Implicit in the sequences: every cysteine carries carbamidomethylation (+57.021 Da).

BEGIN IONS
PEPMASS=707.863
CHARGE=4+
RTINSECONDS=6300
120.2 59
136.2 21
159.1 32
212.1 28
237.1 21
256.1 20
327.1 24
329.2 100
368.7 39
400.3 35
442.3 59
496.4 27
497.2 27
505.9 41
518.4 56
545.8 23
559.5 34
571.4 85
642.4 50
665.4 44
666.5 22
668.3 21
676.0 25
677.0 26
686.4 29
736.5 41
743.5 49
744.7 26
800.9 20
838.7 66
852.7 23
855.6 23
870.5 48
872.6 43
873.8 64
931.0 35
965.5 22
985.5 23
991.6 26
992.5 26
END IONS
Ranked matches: {"HVAPLFAGDTVYAWSEVLETAELPGR": "90%"}
Mods: none
Explained intensity: 55%
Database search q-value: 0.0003
Neutral mass: 2827.423 Da
Stretches of unproven order: H1-V2, A3-L5, G8-V17, P24-R26
Labelled peaks: F immonium 120.2 | Y immonium 136.2 | W immonium 159.1 | b2+ 237.1 | y3+ 329.2 | b7++ 368.7 | y4+ 442.3 | b5+ 518.4 | y5+ 571.4 | y6+ 642.4 | b6+ 665.4 | b6+ isotope 666.5 | b7+ 736.5 | y7+ 743.5 | y7+ isotope 744.7 | y8-NH3+ 855.6 | y8+ 872.6 | y9+ 985.5 | b10-H2O+ 991.6

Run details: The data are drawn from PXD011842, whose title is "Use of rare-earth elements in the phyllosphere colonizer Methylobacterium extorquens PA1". The sample material stems from Methylorubrum extorquens PA1. Conditions of this sample: strain: PA1; material: bacterial cells. Protein cleavage by trypsin. Note that the data were acquired on Orbitrap Fusion with HCD fragmentation. Expect fragment mass errors of up to 0.5 m/z.